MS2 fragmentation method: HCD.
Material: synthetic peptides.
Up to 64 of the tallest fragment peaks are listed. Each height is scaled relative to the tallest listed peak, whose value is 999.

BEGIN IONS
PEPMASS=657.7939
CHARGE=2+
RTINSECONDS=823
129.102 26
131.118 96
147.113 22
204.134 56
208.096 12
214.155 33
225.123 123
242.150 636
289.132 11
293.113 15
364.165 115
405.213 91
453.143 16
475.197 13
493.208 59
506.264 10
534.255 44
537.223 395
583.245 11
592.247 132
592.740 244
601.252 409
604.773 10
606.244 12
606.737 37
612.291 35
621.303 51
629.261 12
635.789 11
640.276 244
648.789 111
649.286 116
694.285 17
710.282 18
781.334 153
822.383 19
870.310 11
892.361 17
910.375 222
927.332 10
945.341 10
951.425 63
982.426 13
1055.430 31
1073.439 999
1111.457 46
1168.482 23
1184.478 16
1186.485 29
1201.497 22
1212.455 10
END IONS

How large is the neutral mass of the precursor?
The expression (m/z − 1.00728) × 2 evaluates to 1313.573 Da.

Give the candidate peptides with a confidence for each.
IQYEC(cam)KEC(cam)GK
Est. probability: 0.99
Alternatives: n/a

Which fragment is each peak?
- y1, 147.113
- y2, 204.134
- y3, 364.165
- y4, 493.208
- y5, 621.303
- y6, 781.334
- y7, 910.375
- y8, 1073.439
- y8^2, 537.223
- y9, 1201.497
- y9^2, 601.252
- b2, 242.150
- b3, 405.213
- b4, 534.255
- b5, 694.285
- b6, 822.383
- b7, 951.425
- b8, 1111.457
- b9, 1168.482
- y1-18, 129.102
- y4-18, 475.197
- y7-18, 892.361
- y8-18, 1055.430
- y9-17, 1184.478
- y9-18^2, 592.247
- y9-17^2, 592.740
- b2-17, 225.123
- a2, 214.155
- a4, 506.264
- precursor-18^2, 648.789
- precursor-17^2, 649.286
- internal C(cam)K, 289.132
- internal YE, 293.113
- internal YEC(cam), 453.143

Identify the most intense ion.
The ion at m/z 1073.439 is y8, corresponding to the last 8 residues (YECKECGK), charge 1+.

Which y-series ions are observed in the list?
y1, y2, y3, y4, y5, y6, y7, y8 and y9.